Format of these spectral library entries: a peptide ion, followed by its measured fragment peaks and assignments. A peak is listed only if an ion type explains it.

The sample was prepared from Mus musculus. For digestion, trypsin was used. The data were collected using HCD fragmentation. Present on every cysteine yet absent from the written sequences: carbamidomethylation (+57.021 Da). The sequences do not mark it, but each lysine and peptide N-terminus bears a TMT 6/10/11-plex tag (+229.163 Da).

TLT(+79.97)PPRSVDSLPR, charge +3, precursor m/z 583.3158
112.088   1423 (immonium R-NH3) / 158.093   756 (y1-NH3)
175.120   3179 (y1) / 230.171   10000 (cleaved tag)
255.146   3740 (y2-NH3) / 272.173   1454 (y2)
331.219   2061 (b1) / 444.304   1227 (b2)
472.290   5381 (y4) / 527.341   5430 (b3-H3PO4)
550.658   6113 (parent-H3PO4^3+) / 553.802   803 (y10-NH3^2+)
562.317   4512 (y10^2+) / 587.316   897 (y5)
589.841   2595 (b9-H3PO4^2+) / 633.357   1180 (b10-H3PO4^2+)
652.344   1133 (internal-PPRSVD) / 689.900   570 (b11-H3PO4^2+)
773.418   1807 (y7) / 1009.546   1487 (y9-NH3)
1106.597   578 (y10-NH3)
How sure: 99%